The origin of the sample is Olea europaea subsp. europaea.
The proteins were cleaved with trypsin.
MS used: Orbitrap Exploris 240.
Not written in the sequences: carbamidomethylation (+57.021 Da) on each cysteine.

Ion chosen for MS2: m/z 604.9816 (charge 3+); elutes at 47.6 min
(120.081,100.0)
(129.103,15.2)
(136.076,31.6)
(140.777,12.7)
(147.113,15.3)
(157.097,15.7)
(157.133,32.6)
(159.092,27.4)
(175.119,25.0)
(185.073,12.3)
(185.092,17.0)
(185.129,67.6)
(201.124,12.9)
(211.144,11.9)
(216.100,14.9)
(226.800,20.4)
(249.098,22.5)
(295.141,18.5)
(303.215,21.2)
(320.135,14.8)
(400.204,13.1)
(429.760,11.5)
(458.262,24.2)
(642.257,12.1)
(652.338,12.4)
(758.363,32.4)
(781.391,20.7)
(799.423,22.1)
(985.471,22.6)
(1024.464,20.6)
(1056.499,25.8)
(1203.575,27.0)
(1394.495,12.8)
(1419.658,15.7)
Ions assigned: y1 +K 147.113; y2 +R 303.215; y5 +SFD 652.338; y6 +F 799.423; y6++ 400.204; y8 +AD 985.471; y9 +A 1056.499; y10 +F 1203.575; y13++ +PSQ 758.363; b2 +IA 185.129; y1-H2O 129.103; y6-H2O 781.391; a2 157.133; internal PS-CO 157.097; internal PS 185.092; internal LP 211.144; internal SQ 216.100; imm. F 120.081
ID: IALPSQFAADFSFDRK, probability 0.99
Calculated monoisotopic mass: 1811.9206 Da; Precursor error: +1.3 ppm; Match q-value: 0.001; From protein: Basic 7S globulin-like (OLEA9_A000462, A0A8S0VLB5); Position in protein: 186-201; Organism: Olea europaea; Measured neutral mass: 1811.923 Da